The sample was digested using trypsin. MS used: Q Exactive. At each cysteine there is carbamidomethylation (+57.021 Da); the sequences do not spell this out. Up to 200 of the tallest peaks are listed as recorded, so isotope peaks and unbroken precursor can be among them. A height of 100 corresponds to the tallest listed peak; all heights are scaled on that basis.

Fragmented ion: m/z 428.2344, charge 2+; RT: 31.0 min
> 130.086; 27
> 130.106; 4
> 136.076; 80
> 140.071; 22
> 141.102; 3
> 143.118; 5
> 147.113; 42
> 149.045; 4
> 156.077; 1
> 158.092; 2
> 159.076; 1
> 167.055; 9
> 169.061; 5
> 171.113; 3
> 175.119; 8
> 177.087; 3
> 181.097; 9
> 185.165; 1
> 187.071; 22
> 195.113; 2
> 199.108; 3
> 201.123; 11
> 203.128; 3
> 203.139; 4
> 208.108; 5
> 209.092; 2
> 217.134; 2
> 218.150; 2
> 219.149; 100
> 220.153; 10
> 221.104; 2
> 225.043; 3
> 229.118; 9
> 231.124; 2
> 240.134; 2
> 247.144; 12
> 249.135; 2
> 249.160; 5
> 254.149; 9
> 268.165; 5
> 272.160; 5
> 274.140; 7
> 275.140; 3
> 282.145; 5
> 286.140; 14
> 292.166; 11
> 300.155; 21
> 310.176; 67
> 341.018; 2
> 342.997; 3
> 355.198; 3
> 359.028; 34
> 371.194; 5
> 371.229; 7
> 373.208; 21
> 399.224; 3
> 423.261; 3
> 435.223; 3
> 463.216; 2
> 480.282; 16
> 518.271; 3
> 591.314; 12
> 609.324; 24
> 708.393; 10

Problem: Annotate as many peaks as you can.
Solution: 130.09 [y1-NH3]; 136.08 [imm(Y)]; 143.12 [internal GI-CO]; 147.11 [y1]; 159.08 [internal EG-CO]; 169.06 [internal EG-H2O]; 171.11 [internal GI]; 187.07 [internal EG]; 201.12 [internal VE-CO]; 219.15 [a2]; 220.15 [a2 13C]; 229.12 [internal VE]; 247.14 [b2]; 282.15 [internal EGI-H2O]; 286.14 [internal VEG]; 292.17 [y2-H2O]; 300.16 [internal EGI]; 310.18 [y2]; 399.22 [internal VEGI]; 423.26 [y3]; 463.22 [internal EGIY]; 480.28 [y4]; 591.31 [y5-H2O]; 609.32 [y5]; 708.39 [y6]

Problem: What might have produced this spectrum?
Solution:
#1 FVEGIYK	0.90
#2 FVEGLYK	0.10

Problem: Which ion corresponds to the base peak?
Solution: The peak at m/z 219.149 comes from a2, that is, the first 2 residues (FV), charge 1+, minus CO.

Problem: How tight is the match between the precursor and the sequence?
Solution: Calculated m/z: 428.2342; error: +0.5 ppm.